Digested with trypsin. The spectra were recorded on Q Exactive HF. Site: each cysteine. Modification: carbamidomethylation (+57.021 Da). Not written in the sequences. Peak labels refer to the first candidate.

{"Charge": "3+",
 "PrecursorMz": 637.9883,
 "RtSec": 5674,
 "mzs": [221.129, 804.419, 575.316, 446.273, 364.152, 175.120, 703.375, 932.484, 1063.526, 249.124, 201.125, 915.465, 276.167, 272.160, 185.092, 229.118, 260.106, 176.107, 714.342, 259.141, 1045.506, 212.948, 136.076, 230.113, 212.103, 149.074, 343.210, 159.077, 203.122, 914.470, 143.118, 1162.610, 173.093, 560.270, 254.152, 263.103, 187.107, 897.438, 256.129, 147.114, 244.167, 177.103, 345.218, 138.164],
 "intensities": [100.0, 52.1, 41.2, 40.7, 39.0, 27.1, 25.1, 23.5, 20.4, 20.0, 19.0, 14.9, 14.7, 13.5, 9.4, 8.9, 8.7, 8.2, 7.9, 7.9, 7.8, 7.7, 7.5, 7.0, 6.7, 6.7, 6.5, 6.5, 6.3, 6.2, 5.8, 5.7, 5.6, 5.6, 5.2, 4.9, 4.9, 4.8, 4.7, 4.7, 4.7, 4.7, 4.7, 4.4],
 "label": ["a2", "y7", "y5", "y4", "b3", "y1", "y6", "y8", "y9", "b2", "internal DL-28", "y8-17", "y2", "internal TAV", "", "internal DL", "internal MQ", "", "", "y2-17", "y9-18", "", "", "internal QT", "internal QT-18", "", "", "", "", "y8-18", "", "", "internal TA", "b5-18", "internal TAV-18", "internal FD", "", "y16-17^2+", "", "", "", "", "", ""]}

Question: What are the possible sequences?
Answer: TFDLTTAVMQTQEGLTR
Estimated probability: 0.99
Also possible: nothing close

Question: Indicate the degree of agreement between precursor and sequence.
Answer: Calculated m/z 637.9875 implies an error of +1.2 ppm.

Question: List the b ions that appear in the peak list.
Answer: b2 and b3.